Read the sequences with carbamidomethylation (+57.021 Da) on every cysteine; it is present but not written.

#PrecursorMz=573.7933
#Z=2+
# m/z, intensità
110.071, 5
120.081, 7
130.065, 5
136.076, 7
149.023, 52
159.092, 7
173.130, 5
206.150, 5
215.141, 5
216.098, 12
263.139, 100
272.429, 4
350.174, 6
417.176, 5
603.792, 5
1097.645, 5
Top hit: SQSNPILGSPF (probable, 85%) / something unlisted (unlikely, 15%)
Calculated mass: 1145.5717 Da
Matched intensity: 55%
Cleavages seen: 4 of 10
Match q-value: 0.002
Source protein: Mitogen-activated protein kinase kinase kinase 20 (MAP3K20, Q9NYL2)
Protein positions: 591-601
Species: Homo sapiens
Precursor neutral mass: 1145.572 Da
Specificity: one end was not made by the enzyme
Interpreted peaks: 120.081 [imm F], 216.098 [b2], 263.139 [y2], 350.174 [y3], 417.176 [b4]

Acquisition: The sample originates from Homo sapiens. Recorded for this sample: strain: HEK293T; material: cell lysate immunoprecipitate; genotype: overexpression of tagged ZMYND8, ubiquitin and SPOP. Proteins were subjected to digestion with trypsin. What were the spectra measured on? LTQ Orbitrap Elite. Peaks come from MaxQuant's processed lists, in which most multiply charged fragments are given as 1+.